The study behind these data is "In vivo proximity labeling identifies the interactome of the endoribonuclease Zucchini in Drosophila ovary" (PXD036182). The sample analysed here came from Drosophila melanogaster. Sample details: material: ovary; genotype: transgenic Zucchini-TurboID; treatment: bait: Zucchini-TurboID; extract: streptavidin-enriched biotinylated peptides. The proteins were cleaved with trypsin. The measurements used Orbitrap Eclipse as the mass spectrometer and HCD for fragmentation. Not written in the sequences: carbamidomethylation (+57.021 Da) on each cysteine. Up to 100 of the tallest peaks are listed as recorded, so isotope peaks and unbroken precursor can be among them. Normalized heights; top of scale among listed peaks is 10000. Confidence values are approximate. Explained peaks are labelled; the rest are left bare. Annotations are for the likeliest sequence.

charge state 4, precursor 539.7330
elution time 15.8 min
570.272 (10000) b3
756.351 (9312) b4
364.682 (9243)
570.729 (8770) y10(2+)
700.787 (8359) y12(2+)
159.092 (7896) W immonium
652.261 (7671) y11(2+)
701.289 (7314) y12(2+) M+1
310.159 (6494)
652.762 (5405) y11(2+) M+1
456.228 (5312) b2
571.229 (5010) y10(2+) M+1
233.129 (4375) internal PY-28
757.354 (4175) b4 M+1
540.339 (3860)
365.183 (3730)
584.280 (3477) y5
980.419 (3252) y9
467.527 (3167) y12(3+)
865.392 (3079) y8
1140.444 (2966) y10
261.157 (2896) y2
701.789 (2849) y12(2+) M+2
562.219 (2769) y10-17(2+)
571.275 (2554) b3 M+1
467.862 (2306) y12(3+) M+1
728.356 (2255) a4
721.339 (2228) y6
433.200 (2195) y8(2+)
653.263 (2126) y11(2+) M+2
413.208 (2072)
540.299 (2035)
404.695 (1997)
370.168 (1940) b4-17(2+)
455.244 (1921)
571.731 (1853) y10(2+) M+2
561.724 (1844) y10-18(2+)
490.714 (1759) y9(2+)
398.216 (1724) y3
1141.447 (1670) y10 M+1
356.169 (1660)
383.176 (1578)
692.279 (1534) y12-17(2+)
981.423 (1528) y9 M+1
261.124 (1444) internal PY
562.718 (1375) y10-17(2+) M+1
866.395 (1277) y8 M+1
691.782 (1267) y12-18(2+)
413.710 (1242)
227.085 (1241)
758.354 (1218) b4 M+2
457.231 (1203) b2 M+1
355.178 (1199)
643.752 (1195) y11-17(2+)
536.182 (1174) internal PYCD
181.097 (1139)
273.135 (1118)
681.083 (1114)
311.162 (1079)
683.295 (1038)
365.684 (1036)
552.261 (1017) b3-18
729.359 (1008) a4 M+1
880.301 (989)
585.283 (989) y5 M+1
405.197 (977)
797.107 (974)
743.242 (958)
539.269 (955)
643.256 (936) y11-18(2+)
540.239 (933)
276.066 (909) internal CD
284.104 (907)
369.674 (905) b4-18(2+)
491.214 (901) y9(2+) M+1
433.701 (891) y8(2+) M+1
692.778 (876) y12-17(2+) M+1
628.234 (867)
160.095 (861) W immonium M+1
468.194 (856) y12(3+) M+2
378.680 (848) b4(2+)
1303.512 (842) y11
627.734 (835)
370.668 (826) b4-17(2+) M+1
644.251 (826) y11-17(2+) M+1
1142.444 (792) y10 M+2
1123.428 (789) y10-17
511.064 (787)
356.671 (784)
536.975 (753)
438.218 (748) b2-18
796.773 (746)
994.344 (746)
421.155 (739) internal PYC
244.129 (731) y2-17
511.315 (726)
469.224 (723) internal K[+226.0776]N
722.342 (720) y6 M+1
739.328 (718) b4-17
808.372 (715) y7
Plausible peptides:
1. TK[+226.0776]NWPYCDGSHGEHNK (confidence 90%)
Modified residues: biotinylation on K2
Chemical formula: C92H130N28O29S2
Mass error: +1.3 ppm
Explained intensity: 74%
Bond coverage: 12 of 15
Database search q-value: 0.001
Residues the ladder does not order: T1-K2, G12-E13, N15-K16